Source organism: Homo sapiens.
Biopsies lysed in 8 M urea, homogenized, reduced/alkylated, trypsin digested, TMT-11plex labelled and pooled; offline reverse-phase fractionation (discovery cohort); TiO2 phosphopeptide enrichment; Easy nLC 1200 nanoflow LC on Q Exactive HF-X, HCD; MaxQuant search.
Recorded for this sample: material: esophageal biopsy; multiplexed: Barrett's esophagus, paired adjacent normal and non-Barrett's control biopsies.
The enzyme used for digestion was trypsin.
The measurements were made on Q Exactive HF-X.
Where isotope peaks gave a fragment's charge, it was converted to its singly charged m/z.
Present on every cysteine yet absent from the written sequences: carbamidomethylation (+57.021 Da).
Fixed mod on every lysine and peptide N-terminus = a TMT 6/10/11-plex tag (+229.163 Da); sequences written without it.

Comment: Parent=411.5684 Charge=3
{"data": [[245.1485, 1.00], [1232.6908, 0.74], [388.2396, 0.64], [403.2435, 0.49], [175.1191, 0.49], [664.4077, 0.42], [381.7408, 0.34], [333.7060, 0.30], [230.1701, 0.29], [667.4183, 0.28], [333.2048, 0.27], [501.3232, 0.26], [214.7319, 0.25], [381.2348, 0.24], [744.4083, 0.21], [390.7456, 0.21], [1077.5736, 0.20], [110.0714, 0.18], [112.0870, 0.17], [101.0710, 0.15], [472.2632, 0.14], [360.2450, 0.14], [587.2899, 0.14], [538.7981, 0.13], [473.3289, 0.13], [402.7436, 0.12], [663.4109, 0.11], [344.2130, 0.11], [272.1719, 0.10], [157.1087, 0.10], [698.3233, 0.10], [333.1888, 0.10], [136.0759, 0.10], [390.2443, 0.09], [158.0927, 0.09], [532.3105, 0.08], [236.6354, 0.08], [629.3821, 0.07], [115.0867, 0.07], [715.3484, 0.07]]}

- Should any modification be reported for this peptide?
  Modifications to report: none.

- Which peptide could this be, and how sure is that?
  GTLQDGTRR
Estimated confidence: very high, 99%

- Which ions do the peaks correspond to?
  101.07 = Imm-Q | 112.09 = Imm-R-NH3 | 157.11 = y1-H2O | 158.09 = y1-NH3 | 175.12 = y1 | 230.17 = cleaved tag | 236.64 = y4-NH3(2+) | 245.15 = y4(2+) | 360.25 = a2 | 388.24 = b2 | 472.26 = y4-NH3 | 473.33 = a3 | 501.32 = b3 | 587.29 = y5-NH3 | 629.38 = b4 | 715.35 = y6-NH3 | 744.41 = b5 | 1232.69 = precursor

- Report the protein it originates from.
  All-trans-retinol dehydrogenase [NAD(+)] ADH1B (ADH1B, P00325), residues 122 to 130 (other genes whose proteins hold it: 1).